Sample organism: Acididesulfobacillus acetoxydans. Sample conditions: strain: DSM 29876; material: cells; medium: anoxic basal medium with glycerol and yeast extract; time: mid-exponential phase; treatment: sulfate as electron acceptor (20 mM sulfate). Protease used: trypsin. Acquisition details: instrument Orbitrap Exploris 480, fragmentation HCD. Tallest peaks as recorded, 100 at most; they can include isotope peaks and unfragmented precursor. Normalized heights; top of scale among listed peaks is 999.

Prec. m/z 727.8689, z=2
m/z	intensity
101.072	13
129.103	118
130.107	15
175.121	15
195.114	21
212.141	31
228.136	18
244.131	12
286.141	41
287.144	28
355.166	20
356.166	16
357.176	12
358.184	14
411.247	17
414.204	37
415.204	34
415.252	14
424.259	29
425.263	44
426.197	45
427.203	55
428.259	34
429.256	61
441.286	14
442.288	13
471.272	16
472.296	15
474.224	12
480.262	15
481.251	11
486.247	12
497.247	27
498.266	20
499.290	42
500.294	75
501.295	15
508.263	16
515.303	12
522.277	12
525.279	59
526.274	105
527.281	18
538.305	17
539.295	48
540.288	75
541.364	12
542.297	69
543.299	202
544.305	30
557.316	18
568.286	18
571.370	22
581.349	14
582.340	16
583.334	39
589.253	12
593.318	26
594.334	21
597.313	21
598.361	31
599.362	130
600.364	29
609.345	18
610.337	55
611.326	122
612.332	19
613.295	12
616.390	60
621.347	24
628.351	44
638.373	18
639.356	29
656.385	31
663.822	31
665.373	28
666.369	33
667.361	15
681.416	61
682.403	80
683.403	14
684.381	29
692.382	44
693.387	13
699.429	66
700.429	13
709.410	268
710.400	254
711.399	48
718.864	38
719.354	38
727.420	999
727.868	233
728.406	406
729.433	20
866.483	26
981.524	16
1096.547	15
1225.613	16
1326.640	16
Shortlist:
- KTEDDHAQELLR: strong, 90%
Molecular formula: C60H99N19O23
Theoretical neutral mass: 1453.7161 Da
Cleavages seen: 6 of 11
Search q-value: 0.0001
Source protein: Pyridoxamine 5'-phosphate oxidase (DEACI_1155, A0A8S0WWX2)
Neutral mass: 1453.723 Da
Order taken from the database: H6-L11
Ions assigned:
101.072: imm(Q)
175.121: y(1)
212.141: b(2)-H2O
474.224: b(4)
589.253: b(5)
613.295: y(10)(2+)
663.822: y(11)(2+)
718.864: parent-H2O(2+)
719.354: parent-NH3(2+)
727.868: parent(2+)
866.483: y(7)
981.524: y(8)
1096.547: y(9)
1326.640: y(11)